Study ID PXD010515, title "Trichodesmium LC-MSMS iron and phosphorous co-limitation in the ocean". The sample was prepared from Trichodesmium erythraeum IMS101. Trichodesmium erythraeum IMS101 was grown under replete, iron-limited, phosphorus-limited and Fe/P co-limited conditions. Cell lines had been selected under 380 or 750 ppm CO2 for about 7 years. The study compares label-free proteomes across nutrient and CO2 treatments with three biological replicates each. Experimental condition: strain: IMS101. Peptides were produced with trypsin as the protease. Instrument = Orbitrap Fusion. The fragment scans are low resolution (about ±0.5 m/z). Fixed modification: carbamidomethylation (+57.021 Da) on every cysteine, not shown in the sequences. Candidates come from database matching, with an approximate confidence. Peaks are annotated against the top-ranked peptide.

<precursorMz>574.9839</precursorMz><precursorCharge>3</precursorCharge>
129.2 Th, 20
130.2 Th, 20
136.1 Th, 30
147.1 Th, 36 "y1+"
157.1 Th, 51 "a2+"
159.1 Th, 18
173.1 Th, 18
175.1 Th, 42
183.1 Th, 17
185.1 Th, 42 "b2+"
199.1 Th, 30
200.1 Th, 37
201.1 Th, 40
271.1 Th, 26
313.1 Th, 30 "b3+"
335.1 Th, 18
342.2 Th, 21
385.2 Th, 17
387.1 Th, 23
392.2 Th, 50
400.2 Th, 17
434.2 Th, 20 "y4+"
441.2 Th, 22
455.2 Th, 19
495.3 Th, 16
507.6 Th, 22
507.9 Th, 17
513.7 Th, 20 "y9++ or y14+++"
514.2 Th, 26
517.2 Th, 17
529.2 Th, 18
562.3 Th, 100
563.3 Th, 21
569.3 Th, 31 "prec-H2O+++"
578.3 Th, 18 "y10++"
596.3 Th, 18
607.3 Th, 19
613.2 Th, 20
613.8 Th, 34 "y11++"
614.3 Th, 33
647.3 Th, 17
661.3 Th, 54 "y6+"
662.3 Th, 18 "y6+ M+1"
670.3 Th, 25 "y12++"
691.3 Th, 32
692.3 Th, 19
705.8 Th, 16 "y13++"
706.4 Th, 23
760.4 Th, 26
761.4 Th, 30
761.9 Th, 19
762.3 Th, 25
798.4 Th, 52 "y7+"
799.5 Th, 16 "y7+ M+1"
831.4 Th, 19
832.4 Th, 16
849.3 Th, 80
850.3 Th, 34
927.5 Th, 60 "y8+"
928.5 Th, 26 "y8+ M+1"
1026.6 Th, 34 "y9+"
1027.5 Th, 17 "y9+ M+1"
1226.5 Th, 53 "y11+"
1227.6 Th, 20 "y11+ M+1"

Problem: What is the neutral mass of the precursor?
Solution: Neutral mass = 3 × (m/z − 1.00728) = 1721.930 Da.

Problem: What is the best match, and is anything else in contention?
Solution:
* LAQALAEVEHNLSSLK [99%]

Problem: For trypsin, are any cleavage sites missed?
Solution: None were missed.

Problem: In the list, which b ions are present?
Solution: b2 and b3.

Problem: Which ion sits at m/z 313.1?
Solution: The peak at m/z 313.1 is assigned to b3+, which represents the first 3 residues (LAQ), charge 1+.

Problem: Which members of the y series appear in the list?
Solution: y1, y4, y6, y7, y8, y9, y10, y11, y12 and y13.